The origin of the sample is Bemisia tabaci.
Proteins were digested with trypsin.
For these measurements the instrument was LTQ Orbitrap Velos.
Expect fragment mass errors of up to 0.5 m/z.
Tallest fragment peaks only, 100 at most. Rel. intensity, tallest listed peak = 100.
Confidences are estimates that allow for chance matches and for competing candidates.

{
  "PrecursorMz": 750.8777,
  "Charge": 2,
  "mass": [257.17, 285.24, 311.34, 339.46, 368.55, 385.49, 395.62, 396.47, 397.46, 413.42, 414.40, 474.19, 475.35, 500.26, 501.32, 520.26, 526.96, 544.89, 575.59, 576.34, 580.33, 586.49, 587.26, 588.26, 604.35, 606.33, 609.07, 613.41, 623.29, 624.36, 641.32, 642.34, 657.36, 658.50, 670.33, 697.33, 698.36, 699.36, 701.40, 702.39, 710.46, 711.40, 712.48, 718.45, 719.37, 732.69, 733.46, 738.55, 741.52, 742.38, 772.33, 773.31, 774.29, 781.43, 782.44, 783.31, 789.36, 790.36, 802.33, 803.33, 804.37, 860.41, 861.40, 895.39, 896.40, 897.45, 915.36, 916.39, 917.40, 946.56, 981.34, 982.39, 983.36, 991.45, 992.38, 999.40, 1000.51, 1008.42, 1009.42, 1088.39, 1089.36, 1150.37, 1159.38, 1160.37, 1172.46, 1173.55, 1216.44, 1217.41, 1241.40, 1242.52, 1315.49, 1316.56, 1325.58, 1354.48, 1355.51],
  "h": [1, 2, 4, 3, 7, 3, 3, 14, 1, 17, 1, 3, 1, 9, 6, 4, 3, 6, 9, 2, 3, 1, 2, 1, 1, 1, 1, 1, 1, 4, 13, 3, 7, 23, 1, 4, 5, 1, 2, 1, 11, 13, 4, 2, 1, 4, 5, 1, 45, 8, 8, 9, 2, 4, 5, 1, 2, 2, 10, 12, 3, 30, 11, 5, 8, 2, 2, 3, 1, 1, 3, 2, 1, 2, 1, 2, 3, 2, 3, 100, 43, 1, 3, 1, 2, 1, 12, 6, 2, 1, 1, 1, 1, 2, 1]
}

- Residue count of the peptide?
  15 residues.

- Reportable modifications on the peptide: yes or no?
  None.

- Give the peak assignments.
  520.26 [y(4)], 860.41 [y(8)], 991.45 [y(9)], 1088.39 [y(10)], 544.89 [y(10)++], 580.33 [y(11)++], 1216.44 [y(12)], 658.50 [y(13)++], 285.24 [b(3)], 413.42 [b(5)], 641.32 [b(7)], 981.34 [b(11)], 624.36 [b(7)-NH3], 710.46 [a(8)], 741.52 [precursor-H2O++], 414.40 [b(5) M+1], 642.34 [b(7) M+1], 861.40 [y(8) M+1], 982.39 [b(11) M+1], 992.38 [y(9) M+1], 1089.36 [y(10) M+1], 1217.41 [y(12) M+1]

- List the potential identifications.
  GQVGAPMPGSVMEIK
P(correct): 0.99

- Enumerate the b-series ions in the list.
  b3, b5, b7 and b11.

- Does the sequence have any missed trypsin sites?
  Zero missed sites.